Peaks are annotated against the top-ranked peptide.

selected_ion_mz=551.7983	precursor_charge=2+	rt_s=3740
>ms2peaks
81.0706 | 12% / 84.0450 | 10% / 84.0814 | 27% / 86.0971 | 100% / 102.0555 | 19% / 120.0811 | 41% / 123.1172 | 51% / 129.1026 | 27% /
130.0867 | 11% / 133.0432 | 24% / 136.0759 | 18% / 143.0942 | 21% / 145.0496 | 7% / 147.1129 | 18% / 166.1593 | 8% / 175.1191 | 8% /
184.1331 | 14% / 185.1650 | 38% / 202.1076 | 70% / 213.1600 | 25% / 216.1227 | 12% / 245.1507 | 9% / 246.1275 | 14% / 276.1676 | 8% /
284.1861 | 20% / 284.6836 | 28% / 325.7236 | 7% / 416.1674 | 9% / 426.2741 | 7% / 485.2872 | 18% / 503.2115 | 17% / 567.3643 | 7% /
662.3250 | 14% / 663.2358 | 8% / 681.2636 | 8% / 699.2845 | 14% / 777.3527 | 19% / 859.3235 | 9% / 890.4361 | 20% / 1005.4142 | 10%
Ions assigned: 84.0450 is imm(E-H2O), 86.0971 is imm(L/I), 102.0555 is imm(E), 175.1191 is y1, 185.1650 is a2, 213.1600 is b2, 276.1676 is y2, 662.3250 is y5, 777.3527 is y6, 890.4361 is y7
Matches:
1) VLIDWAETR (confident)
Theoretical neutral mass: 1101.5819 Da; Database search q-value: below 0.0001; Measured neutral mass: 1101.582 Da; Order taken from the database: V1-L2, W5-E7

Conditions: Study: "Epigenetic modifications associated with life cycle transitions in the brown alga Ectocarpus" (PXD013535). The biological source of the sample is Ectocarpus siliculosus. Sample conditions: strain: Ec32; material: histones from isolated nuclei; extract: acid-extracted histones, SDS-PAGE gel band, protease digest. Proteins were subjected to digestion with trypsin. The measurements used Q Exactive HF-X as the mass spectrometer and HCD for fragmentation.